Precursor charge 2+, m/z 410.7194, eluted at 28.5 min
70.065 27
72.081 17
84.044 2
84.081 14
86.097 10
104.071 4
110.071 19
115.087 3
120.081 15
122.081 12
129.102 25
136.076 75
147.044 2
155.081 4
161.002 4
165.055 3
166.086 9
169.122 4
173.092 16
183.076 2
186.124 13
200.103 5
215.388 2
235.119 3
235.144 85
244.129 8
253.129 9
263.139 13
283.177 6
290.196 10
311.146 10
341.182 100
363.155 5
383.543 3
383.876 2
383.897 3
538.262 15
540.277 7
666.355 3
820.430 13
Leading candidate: PGKPTSPH [0.85]
Modifications: none
Molecular formula: C36H57N11O11
Error: +0.4 ppm
Intensity explained: 19%
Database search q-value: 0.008
Protein's organism: Homo sapiens
Peaks accounted for: 253.129 = y2, 538.262 = y5, 666.355 = y6, 155.081 = b2, 283.177 = b3, 235.119 = y2-H2O, 820.430 = p, 70.065 = Imm-P, 84.081 = Imm-K-NH3, 110.071 = Imm-H

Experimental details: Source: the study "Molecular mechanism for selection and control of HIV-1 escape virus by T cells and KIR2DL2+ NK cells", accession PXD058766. Species in the dataset: Homo sapiens and Human immunodeficiency virus 1. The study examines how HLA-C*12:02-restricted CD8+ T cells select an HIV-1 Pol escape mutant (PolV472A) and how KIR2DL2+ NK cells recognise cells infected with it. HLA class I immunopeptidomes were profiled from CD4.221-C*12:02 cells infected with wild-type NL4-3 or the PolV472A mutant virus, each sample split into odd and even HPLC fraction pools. Sample conditions: strain: CD4.221-C*12:02; material: B lymphoblastoid cells; treatment: HIV-1 NL4-3 PolV472A infection; genotype: virus Pol V472A mutant; time: 3 days post infection; extract: HLA class I peptides (W6/32 immunoprecipitation); fraction: odd fraction pool. Proteolytic digestion was not part of the sample preparation. Spectra from Q Exactive HF.